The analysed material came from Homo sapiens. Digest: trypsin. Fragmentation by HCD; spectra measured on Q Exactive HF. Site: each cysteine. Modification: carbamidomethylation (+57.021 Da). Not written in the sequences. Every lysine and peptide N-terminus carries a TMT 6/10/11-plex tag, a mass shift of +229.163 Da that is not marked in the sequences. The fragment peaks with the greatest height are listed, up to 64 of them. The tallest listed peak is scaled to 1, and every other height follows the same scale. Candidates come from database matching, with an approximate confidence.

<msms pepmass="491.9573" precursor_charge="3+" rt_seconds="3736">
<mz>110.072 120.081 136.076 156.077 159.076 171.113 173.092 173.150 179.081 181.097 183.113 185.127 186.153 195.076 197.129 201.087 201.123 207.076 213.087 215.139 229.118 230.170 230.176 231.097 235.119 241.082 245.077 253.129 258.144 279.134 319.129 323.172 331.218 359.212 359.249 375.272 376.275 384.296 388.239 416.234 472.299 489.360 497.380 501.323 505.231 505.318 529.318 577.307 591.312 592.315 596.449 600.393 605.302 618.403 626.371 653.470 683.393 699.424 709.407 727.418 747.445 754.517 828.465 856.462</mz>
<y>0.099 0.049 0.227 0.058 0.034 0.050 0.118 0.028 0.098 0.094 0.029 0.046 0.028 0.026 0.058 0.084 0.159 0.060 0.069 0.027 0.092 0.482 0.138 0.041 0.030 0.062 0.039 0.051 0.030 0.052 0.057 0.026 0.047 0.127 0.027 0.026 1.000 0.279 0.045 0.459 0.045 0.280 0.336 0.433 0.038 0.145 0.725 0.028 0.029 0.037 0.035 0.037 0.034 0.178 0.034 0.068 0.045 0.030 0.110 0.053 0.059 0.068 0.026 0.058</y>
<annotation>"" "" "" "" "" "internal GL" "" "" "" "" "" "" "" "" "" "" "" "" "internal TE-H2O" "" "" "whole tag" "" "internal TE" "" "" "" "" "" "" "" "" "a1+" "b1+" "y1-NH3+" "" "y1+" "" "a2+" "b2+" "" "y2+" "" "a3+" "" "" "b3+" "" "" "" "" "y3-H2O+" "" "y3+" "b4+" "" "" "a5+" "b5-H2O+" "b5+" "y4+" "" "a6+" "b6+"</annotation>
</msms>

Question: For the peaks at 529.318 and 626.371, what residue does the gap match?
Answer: The gap equals 97.053 and corresponds to proline (P), which has a residue mass of 97.053.

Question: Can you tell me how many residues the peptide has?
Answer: Peptide length = 9 residues.

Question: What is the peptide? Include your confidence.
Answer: EGLPTEEIK - 99%

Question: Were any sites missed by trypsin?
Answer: No missed sites.

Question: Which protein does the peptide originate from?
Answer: Utrophin (UTRN, P46939), residues 762 to 770.